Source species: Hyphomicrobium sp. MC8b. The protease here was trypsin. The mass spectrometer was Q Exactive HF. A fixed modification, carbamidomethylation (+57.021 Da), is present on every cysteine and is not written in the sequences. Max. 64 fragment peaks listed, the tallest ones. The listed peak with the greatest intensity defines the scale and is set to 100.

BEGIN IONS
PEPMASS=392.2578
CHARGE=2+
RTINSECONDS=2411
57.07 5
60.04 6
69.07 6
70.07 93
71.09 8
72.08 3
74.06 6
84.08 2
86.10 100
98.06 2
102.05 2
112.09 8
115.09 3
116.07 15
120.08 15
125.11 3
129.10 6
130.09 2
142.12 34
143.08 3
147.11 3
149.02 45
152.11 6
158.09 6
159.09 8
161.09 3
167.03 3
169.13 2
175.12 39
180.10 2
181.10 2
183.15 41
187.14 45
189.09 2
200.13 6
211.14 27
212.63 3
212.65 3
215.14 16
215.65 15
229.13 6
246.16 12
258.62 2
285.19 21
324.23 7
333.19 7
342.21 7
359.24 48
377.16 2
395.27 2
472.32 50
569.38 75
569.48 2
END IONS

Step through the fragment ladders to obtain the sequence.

Precursor m/z = 392.2578, charge = 2+, neutral mass = 782.501 Da.

Start at 19.018 (water plus a proton) and follow the y series from the C-terminus:
y1 175.12: +156.10 = R
y2 246.16: +71.04 = A
y3 359.24: +113.08 = L/I
y4 472.32: +113.08 = L/I
y5 569.38: +97.06 = P
Difference between MH+ and the last y ion: 214.13 = a mass that would fit L/I + T

From these steps alone: [gap 214.13]PLLAR. Each L may be isoleucine.

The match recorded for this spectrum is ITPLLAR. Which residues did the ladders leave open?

Gap 214.13 -> IT (214.132)
Peptide mass: 782.501 Da (calculated).

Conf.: near certain
Annotated peaks: [(86.10, "imm L/I"), (70.07, "imm P"), (569.38, "y5"), (472.32, "y4"), (359.24, "y3"), (187.14, "a2"), (183.15, "PL-CO internal"), (175.12, "y1"), (211.14, "PL internal"), (285.19, "y5++"), (215.14, "b2"), (246.16, "y2"), (112.09, "imm R-NH3"), (324.23, "PLL internal"), (342.21, "y3-NH3"), (229.13, "y2-NH3"), (74.06, "imm T"), (158.09, "y1-NH3"), (395.27, "PLLA internal")]